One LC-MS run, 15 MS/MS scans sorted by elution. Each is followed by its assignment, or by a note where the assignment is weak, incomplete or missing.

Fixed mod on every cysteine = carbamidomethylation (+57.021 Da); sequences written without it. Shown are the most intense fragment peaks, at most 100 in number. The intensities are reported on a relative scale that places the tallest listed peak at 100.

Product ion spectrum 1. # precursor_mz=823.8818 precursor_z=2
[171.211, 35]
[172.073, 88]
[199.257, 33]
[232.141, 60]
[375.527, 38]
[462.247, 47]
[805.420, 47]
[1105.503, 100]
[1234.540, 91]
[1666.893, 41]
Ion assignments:
172.073  b2
232.141  y2
462.247  y4
1105.503  y10
1234.540  y11
Putative IDs:
1. GNIQEGNETNQMVGR, 90%
Mods: none | Cleavages seen: 5 of 14 | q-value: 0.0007 | Precursor neutral mass: 1645.749 Da

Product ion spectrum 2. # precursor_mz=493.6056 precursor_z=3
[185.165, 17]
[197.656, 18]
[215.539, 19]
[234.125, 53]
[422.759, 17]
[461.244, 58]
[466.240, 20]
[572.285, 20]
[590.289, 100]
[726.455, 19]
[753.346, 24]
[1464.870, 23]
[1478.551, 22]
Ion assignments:
461.244  y4
572.285  y5-H2O
590.289  y5
726.455  b7
753.346  y6
Putative IDs:
1. KAVIVNTYEGQTR, 90%
Mods: none | Cleavages seen: 3 of 12 | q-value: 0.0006 | Precursor neutral mass: 1477.795 Da

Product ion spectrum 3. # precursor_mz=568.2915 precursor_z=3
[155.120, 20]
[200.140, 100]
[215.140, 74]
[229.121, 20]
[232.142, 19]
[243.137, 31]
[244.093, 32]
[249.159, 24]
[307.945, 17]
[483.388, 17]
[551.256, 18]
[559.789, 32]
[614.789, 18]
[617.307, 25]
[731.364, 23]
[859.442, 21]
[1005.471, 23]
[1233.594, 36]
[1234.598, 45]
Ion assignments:
215.140  a2
243.137  b2
559.789  y9(2+)
617.307  y10(2+)
1005.471  y8
1233.594  y10
1234.598  y10+i
Putative IDs:
1. IENIDLDNEEDKKK, 90%
Mods: none | Cleavages seen: 4 of 13 | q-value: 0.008 | Precursor neutral mass: 1701.853 Da

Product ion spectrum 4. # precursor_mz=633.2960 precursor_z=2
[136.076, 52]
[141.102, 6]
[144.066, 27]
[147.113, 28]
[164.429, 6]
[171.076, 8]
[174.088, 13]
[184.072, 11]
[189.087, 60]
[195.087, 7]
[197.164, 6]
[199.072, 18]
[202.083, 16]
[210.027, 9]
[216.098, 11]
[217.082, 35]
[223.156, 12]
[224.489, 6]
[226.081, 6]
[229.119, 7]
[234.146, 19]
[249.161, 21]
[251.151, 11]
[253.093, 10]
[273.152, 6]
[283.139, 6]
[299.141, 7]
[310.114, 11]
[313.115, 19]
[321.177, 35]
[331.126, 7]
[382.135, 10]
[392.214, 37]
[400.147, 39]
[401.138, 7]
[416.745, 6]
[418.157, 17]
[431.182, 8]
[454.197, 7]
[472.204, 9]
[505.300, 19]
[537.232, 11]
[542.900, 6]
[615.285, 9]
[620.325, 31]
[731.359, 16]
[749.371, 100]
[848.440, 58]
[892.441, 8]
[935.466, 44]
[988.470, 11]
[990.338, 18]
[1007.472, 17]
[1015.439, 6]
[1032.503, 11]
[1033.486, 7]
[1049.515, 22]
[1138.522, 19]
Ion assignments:
147.113  y1
174.088  internal NS-CO
184.072  internal NS-H2O
189.087  a2
199.072  b2-H2O
202.083  internal NS
216.098  internal TN
217.082  b2
229.119  internal VE
234.146  y2
313.115  b3-H2O
321.177  y3
331.126  b3
392.214  y4
400.147  b4-H2O
418.157  b4
505.300  y5
620.325  y6
731.359  y7-H2O
749.371  y7
848.440  y8
935.466  y9
1049.515  y10
Putative IDs:
1. DTNSVEDIASSK, 99%
Mods: none | Cleavages seen: 10 of 11 | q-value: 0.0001 | Precursor neutral mass: 1264.577 Da

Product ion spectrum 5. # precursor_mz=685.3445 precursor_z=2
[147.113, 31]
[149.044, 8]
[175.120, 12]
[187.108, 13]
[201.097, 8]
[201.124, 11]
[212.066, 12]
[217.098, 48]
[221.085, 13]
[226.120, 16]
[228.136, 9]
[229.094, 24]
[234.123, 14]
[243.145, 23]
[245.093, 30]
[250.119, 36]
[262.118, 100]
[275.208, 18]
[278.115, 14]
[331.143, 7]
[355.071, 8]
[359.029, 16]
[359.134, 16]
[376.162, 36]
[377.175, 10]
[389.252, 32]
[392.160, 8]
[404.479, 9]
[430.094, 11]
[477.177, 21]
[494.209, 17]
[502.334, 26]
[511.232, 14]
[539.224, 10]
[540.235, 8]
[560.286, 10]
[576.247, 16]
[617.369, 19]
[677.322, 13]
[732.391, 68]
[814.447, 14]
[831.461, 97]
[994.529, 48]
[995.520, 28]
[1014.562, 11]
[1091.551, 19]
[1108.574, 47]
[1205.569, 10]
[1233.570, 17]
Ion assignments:
147.113  y1
201.097  internal NN-CO
228.136  internal IN
229.094  internal NN
234.123  a2
243.145  internal NK
245.093  b2-NH3
250.119  internal NY-CO
262.118  b2
275.208  y2
278.115  internal NY
359.134  b3-NH3
376.162  b3
389.252  y3
392.160  internal NNY
502.334  y4
511.232  a4
539.224  b4
617.369  y5
732.391  y6
814.447  y7-NH3
831.461  y7
994.529  y8
1091.551  y9-NH3
1108.574  y9
1205.569  b10-H2O
Putative IDs:
1. FNNYVDDINKK, 99%
Mods: none | Cleavages seen: 9 of 10 | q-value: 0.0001 | Precursor neutral mass: 1368.674 Da

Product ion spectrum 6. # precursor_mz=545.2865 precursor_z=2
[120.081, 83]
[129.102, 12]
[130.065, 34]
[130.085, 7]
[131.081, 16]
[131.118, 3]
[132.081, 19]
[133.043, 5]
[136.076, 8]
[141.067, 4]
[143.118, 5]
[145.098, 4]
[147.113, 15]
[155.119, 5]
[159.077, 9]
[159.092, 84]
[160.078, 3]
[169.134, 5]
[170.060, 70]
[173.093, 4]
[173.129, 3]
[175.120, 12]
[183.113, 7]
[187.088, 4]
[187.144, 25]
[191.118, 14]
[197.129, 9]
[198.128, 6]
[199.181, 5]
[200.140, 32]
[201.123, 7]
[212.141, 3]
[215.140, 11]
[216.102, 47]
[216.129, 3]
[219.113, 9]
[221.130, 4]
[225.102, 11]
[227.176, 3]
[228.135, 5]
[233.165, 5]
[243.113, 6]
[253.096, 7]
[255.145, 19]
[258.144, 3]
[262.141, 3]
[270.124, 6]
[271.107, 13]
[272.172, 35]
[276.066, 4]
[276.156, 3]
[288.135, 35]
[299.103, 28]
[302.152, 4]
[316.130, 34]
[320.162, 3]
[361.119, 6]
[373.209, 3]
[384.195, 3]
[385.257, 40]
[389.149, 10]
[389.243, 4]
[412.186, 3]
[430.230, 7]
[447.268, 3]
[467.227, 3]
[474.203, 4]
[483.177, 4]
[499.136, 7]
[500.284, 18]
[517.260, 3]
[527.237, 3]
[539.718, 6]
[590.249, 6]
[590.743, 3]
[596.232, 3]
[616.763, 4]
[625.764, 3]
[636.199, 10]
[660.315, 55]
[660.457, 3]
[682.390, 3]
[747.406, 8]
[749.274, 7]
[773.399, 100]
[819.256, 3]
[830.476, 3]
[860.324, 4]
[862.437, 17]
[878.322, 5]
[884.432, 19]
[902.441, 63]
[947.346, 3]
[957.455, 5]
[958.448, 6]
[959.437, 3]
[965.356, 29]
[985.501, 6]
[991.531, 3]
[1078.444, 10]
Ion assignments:
129.102  y1-H2O
130.085  y1-NH3
147.113  y1
200.140  a2
228.135  b2
258.144  y2-H2O
276.156  y2
389.243  y3
474.203  b4
747.406  y6
862.437  y7
Putative IDs:
1. NLDMNLLEK, 90%
Mods: none | Cleavages seen: 6 of 8 | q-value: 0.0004 | Precursor neutral mass: 1088.558 Da
Probable second peptide in the scan: WELCDIPR [z=2] - y1 175.120, y2 272.172, b2 316.130, y3 385.257, y4 500.284, y5 660.315, y6 773.399, y7 902.441

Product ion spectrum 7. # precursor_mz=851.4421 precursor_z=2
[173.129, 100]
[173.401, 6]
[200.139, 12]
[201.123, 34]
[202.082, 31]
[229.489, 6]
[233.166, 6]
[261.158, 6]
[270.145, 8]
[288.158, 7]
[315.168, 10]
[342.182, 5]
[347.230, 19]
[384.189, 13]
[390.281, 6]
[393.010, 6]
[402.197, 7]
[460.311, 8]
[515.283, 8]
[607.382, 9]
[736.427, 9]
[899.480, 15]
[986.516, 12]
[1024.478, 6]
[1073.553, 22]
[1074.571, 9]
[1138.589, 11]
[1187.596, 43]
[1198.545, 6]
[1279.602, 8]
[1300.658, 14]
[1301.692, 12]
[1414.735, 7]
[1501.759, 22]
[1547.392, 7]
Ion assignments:
173.129  a2
201.123  b2
202.082  internal SN
233.166  internal FI-CO
261.158  internal FI
270.145  b3-H2O
288.158  b3
315.168  internal SNI
347.230  y3
384.189  b4-H2O
402.197  b4
460.311  y4
515.283  b5
607.382  y5
736.427  y6
899.480  y7
986.516  y8
1073.553  y9
1187.596  y10
1300.658  y11
1414.735  y12
1501.759  y13
Putative IDs:
1. TVSNINSSYEFISLK, 99%
Mods: none | Cleavages seen: 11 of 14 | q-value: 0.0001 | Precursor neutral mass: 1700.870 Da

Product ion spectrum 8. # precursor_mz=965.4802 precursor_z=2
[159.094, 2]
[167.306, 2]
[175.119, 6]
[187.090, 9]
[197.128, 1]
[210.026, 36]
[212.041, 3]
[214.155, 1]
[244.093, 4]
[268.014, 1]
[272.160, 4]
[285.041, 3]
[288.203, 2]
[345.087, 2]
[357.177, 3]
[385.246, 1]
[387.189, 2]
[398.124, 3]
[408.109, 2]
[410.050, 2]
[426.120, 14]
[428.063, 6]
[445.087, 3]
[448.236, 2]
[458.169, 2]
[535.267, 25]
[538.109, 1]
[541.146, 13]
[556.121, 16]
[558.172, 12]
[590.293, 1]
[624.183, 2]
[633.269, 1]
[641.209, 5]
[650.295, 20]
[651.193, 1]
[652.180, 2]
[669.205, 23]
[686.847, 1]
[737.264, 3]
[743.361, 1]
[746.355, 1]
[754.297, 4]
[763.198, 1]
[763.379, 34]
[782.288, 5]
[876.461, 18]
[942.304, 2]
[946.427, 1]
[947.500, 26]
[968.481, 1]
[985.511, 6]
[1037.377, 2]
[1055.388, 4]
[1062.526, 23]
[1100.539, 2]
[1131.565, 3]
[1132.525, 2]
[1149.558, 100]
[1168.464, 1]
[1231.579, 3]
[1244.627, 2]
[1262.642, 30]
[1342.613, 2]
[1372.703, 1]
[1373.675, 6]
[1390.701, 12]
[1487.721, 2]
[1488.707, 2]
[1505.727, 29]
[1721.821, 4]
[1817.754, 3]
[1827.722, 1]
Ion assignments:
159.094  Imm-W
272.160  b3
385.246  b4
590.293  y5
968.481  y9-NH3
985.511  y9
1100.539  y10
1231.579  y11
1342.613  y12-NH3
Putative IDs:
1. TGILWQMDPANINNNTK, 90%
Mods: none | Cleavages seen: 6 of 16 | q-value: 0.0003 | Precursor neutral mass: 1928.946 Da

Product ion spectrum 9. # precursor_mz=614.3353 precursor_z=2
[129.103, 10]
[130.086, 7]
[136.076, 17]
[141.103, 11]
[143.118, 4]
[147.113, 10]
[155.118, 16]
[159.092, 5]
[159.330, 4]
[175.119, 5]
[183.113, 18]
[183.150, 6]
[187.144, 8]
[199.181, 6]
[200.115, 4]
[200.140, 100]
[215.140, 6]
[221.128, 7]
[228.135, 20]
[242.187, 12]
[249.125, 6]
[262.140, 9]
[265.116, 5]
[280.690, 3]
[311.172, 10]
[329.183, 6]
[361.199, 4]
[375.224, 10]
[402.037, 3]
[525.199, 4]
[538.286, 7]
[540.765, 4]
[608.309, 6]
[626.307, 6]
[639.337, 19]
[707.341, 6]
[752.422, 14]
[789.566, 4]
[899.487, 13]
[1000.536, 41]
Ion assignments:
129.103  y1-H2O
130.086  y1-NH3
136.076  Imm-Y
147.113  y1
187.144  internal IT-CO
200.140  a2
215.140  internal IT
221.128  internal TF-CO
228.135  b2
249.125  internal TF
262.140  y2
311.172  b3-H2O
329.183  b3
375.224  y3
538.286  y4
639.337  y5
752.422  y6
899.487  y7
1000.536  y8
Putative IDs:
1. NITFITYLDK, 99%
Mods: none | Cleavages seen: 8 of 9 | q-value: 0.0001 | Precursor neutral mass: 1226.656 Da

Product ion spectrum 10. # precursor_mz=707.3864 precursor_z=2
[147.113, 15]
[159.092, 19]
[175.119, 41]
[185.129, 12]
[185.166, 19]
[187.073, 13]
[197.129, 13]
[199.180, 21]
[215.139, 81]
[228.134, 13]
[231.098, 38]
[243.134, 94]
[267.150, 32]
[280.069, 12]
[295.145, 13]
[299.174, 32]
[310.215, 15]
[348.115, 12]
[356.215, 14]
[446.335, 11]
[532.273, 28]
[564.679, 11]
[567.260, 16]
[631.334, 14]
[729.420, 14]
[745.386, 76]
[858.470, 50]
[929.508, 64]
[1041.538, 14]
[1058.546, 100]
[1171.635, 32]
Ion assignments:
175.119  y1
185.129  internal AI
215.139  a2
228.134  internal IN
243.134  b2
299.174  internal AIN
356.215  b3
532.273  y4
745.386  y6
858.470  y7
929.508  y8
1058.546  y9
1171.635  y10
Putative IDs:
1. ELIEAINVLEDR, 99%
Mods: none | Cleavages seen: 7 of 11 | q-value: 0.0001 | Precursor neutral mass: 1412.758 Da

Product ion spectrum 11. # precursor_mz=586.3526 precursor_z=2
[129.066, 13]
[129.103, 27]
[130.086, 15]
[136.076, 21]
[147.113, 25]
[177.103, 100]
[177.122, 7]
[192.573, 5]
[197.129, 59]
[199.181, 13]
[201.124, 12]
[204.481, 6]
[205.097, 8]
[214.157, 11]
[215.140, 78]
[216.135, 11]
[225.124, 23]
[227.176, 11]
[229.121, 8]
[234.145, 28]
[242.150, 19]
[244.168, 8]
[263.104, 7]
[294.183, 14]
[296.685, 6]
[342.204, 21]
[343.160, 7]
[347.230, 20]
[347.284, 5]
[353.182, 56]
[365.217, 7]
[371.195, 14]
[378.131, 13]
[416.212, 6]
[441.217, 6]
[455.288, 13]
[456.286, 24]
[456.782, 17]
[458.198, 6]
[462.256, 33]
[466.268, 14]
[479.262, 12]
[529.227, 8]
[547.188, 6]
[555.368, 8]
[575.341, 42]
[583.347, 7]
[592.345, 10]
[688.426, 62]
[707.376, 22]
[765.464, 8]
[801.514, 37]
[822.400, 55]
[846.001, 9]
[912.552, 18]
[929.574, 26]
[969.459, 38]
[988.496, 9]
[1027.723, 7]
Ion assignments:
129.103  y1-H2O
130.086  y1-NH3
147.113  y1
199.181  internal IL-CO
201.124  internal IS
214.157  internal IQ-CO
215.140  a2
216.135  y2-H2O
225.124  b2-H2O
227.176  internal IL
229.121  internal LD
234.145  y2
242.150  internal IQ
342.204  internal LLD
347.230  y3
353.182  b3-H2O
371.195  b3
455.288  internal ILLD
456.286  y8-H2O(2+)
456.782  y8-NH3(2+)
462.256  y4
466.268  b4-H2O
575.341  y5
688.426  y6
801.514  y7
912.552  y8-NH3
929.574  y8
Putative IDs:
1. EIQILLDISK, 99%
Mods: none | Cleavages seen: 8 of 9 | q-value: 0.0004 | Precursor neutral mass: 1170.691 Da
Probable second peptide in the scan: GFFDDINAFK [z=2] - b2 205.097, y2 294.183, y3 365.217, y4 479.262, y5 592.345, y6 707.376, y7 822.400

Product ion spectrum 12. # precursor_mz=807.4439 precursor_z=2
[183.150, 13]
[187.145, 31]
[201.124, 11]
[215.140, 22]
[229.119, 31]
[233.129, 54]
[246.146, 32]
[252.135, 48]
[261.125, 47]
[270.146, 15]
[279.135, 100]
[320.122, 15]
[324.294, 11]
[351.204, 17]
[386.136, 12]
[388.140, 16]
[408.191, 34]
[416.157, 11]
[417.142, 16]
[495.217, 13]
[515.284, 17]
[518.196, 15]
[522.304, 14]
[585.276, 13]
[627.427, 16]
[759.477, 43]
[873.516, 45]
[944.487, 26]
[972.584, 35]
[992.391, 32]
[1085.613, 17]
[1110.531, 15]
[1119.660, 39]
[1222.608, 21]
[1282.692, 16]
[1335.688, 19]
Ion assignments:
351.204  y3
408.191  internal PYF
495.217  b4
759.477  y7
873.516  y8
972.584  y9
1119.660  y10
Putative IDs:
1. FSPYFVNPIVVGFK, 90%
Mods: none | Cleavages seen: 5 of 13 | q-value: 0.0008 | Precursor neutral mass: 1612.873 Da

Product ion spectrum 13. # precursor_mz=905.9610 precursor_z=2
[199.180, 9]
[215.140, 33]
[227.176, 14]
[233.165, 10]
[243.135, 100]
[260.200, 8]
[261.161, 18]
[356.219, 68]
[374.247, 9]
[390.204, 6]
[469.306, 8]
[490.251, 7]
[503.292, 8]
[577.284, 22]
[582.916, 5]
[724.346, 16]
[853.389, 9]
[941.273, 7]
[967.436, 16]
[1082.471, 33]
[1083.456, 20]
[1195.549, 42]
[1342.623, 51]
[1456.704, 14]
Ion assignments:
199.180  internal LL-CO
215.140  a2
227.176  internal LL
233.165  internal LF-CO
243.135  b2
260.200  y2
261.161  internal LF
356.219  b3
374.247  internal LLF
469.306  b4
490.251  y4
577.284  y5
724.346  y6
853.389  y7
967.436  y8
1082.471  y9
1195.549  y10
1342.623  y11
Putative IDs:
1. LELLFLDNEFSDDIK, 99%
Mods: none | Cleavages seen: 11 of 14 | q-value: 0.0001 | Precursor neutral mass: 1809.907 Da

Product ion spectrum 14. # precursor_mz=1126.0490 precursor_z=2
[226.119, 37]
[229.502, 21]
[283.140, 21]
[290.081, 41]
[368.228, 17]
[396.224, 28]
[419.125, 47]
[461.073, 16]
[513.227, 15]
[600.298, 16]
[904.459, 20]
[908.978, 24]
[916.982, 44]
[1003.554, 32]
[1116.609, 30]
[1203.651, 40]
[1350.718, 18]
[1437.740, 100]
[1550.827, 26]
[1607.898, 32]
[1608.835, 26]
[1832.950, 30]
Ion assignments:
226.119  internal PQ
283.140  internal PQG
290.081  b2
396.224  internal PQGI
419.125  b3
904.459  y8
916.982  y17(2+)
1116.609  y10
1203.651  y11
1350.718  y12
1437.740  y13
1550.827  y14
1832.950  y17
Putative IDs:
1. CEEPQGISFSLVESLDALEK, 90%
Mods: only the fixed ones | Cleavages seen: 8 of 19 | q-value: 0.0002 | Precursor neutral mass: 2250.083 Da

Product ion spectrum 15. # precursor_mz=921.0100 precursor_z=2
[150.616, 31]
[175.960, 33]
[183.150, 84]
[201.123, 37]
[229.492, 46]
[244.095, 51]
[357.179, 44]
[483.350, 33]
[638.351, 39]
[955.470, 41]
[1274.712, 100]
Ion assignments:
244.095  b2
357.179  b3
1274.712  y11
Putative IDs:
1. ENLPIPLSDVQIFLDK, 60%
Precursor neutral mass: 1840.005 Da

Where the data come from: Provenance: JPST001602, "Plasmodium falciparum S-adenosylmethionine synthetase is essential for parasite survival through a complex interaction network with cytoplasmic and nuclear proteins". The study characterises S-adenosylmethionine synthetase (PfSAMS) of Plasmodium falciparum with a conditional knockdown and proximity-dependent biotin identification (BioID). Parasite lines expressing PfSAMS fused to GFP-BirA were biotin-labelled, and biotinylated proteins from schizonts or gametocytes were enriched on streptavidin and compared with controls to define the PfSAMS interaction network. Sample details: organism: Plasmodium falciparum; strain: NF54; extract: streptavidin pull-down of biotinylated proteins; method: nanoLC-MS/MS Orbitrap Exploris 480 DDA positive mode. The digestion used trypsin. Fragmentation mode: HCD.